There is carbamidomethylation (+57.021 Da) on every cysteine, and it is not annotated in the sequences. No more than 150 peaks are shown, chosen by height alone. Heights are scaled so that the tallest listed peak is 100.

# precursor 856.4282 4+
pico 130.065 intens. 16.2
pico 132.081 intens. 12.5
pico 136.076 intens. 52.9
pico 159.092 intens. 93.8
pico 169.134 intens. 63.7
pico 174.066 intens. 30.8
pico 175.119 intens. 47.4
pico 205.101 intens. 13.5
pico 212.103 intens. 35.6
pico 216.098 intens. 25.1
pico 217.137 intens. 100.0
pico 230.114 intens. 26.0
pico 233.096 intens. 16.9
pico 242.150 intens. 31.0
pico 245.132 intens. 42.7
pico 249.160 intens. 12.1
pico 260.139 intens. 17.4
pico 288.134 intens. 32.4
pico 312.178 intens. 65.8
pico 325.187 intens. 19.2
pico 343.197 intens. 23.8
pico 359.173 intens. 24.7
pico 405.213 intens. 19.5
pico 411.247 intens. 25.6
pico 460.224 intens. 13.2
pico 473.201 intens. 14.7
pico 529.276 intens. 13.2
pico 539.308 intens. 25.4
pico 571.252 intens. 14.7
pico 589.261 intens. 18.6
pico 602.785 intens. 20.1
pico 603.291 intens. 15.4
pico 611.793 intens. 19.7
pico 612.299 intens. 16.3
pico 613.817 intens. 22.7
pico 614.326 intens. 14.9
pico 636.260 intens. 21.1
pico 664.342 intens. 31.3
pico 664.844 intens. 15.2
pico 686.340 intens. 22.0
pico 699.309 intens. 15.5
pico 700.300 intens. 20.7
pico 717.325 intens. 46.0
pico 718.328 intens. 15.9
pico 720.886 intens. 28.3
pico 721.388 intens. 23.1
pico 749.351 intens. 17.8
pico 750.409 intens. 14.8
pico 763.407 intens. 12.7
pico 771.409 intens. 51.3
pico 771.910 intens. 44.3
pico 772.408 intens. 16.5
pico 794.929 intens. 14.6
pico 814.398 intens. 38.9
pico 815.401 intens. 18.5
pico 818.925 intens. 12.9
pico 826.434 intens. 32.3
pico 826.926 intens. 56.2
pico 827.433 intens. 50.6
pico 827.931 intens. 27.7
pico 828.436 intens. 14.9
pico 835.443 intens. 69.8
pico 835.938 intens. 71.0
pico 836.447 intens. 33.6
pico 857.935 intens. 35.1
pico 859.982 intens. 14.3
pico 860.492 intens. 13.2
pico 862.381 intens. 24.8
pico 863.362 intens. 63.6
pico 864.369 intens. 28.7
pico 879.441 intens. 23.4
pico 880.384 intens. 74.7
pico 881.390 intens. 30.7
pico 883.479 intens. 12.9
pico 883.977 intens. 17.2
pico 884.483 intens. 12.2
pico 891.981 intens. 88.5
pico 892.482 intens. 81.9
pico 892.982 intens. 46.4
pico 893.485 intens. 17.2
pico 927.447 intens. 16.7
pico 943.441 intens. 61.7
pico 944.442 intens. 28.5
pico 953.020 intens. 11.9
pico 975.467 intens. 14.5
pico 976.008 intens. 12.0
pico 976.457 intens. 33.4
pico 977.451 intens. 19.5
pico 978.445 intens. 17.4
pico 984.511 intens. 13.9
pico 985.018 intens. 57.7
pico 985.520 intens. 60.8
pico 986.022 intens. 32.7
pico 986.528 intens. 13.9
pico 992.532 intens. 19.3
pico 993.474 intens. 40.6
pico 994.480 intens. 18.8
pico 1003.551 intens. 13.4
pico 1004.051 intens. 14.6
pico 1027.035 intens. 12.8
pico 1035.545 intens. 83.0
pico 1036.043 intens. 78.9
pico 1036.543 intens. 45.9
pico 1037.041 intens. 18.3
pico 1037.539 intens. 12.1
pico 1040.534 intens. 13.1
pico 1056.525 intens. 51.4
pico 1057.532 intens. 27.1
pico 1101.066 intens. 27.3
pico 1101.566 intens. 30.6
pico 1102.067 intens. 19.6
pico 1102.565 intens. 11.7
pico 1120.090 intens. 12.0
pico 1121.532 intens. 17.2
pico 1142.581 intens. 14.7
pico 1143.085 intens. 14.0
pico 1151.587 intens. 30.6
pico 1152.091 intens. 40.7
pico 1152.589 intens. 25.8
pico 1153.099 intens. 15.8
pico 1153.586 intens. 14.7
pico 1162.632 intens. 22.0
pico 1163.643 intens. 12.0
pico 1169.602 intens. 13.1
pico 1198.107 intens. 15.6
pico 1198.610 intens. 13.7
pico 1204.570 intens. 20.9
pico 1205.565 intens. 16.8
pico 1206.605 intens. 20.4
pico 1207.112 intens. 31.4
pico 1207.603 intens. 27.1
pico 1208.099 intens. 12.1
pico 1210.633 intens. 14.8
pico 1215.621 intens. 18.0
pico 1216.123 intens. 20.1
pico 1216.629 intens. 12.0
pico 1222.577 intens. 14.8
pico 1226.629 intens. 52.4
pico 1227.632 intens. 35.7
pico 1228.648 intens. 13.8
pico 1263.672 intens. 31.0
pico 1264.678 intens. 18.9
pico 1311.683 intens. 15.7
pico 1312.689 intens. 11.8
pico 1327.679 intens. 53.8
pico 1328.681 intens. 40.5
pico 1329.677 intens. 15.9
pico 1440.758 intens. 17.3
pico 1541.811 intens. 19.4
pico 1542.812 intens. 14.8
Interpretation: IMNTEQYIQTMTWLQTLTGLLEQM[+15.9949]QVHR
Estimated confidence: 99%
Modified residues: oxidation on M24 | Chemical formula: C149H240N40O46S3 | Calculated mass: 3421.6833 Da | Error: +0.1 ppm | Cleavages seen: 26 of 27 | Source protein: 5'-nucleotidase domain-containing protein 3 (NT5DC3, Q86UY8) | Residues: 419-446 | Measured neutral mass: 3421.684 Da | Order not fixed by the main ion series: I1-M2
Annotation:
m/z 136.076: immonium Y
m/z 159.092: immonium W
m/z 175.119: y1
m/z 205.101: int(TM-CO)
m/z 212.103: int(QT-H2O)
m/z 216.098: int(NT)
m/z 217.137: a2
m/z 230.114: int(QT)
m/z 233.096: int(TM)
m/z 242.150: int(IQ)
m/z 245.132: b2
m/z 260.139: int(TW-CO)
m/z 288.134: int(TW)
m/z 312.178: y2
m/z 325.187: int(IQT-H2O)
m/z 343.197: int(IQT)
m/z 359.173: b3
m/z 405.213: int(QYI)
m/z 411.247: y3
m/z 460.224: b4
m/z 473.201: int(NTEQ)
m/z 529.276: int(TWLQ)
m/z 539.308: y4
m/z 571.252: b5-H2O
m/z 589.261: b5
m/z 613.817: y10^2
m/z 664.342: y11^2
m/z 664.844: y11^2+i
m/z 686.340: y5
m/z 699.309: b6-H2O
m/z 700.300: b6-NH3
m/z 717.325: b6
m/z 718.328: b6+i
m/z 720.886: y12^2
m/z 721.388: y12^2+i
m/z 771.409: y13^2
m/z 771.910: y13^2+i
m/z 772.408: y13^2+2i
m/z 814.398: y6
m/z 815.401: y6+i
m/z 826.434: y14-H2O^2
m/z 826.926: y14-NH3^2
m/z 827.433: y14-NH3^2+i
m/z 827.931: y14-NH3^2+2i
m/z 828.436: y14-NH3^2+3i
m/z 835.443: y14^2
m/z 835.938: y14^2+i
m/z 859.982: y15-CH4SO^2
m/z 862.381: b7-H2O
m/z 863.362: b7-NH3
m/z 864.369: b7-NH3+i
m/z 879.441: y7-CH4SO
m/z 880.384: b7
m/z 881.390: b7+i
m/z 891.981: y15^2
m/z 892.482: y15^2+i
m/z 892.982: y15^2+2i
m/z 893.485: y15^2+3i
m/z 943.441: y7
m/z 944.442: y7+i
m/z 953.020: y16-CH4SO^2
m/z 975.467: b8-H2O
m/z 976.008: y16-H2O^2
m/z 985.018: y16^2
m/z 985.520: y16^2+i
m/z 986.022: y16^2+2i
m/z 986.528: y16^2+3i
m/z 992.532: y8-CH4SO
m/z 993.474: b8
m/z 994.480: b8+i
m/z 1003.551: y17-CH4SO^2
m/z 1004.051: y17-CH4SO^2+i
m/z 1035.545: y17^2
m/z 1036.043: y17^2+i
m/z 1036.543: y17^2+2i
m/z 1037.041: y17^2+3i
m/z 1056.525: y8
m/z 1057.532: y8+i
m/z 1101.066: y18^2
m/z 1101.566: y18^2+i
m/z 1102.067: y18^2+2i
m/z 1102.565: y18^2+3i
m/z 1121.532: b9
m/z 1142.581: y19-H2O^2
m/z 1143.085: y19-H2O^2+i
m/z 1151.587: y19^2
m/z 1152.091: y19^2+i
m/z 1152.589: y19^2+2i
m/z 1153.099: y19^2+3i
m/z 1162.632: y10-CH4SO
m/z 1163.643: y10-CH4SO+i
m/z 1169.602: y9
m/z 1204.570: b10-H2O
m/z 1205.565: b10-H2O+i
m/z 1206.605: y20-H2O^2
m/z 1207.112: y20-H2O^2+i
m/z 1215.621: y20^2
m/z 1216.123: y20^2+i
m/z 1216.629: y20^2+2i
m/z 1222.577: b10
m/z 1226.629: y10
m/z 1227.632: y10+i
m/z 1327.679: y11
m/z 1328.681: y11+i
m/z 1329.677: y11+2i
m/z 1440.758: y12
m/z 1541.811: y13
m/z 1542.812: y13+i

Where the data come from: The sample analysed here came from Homo sapiens. The protease here was trypsin. Fragmentation type: HCD.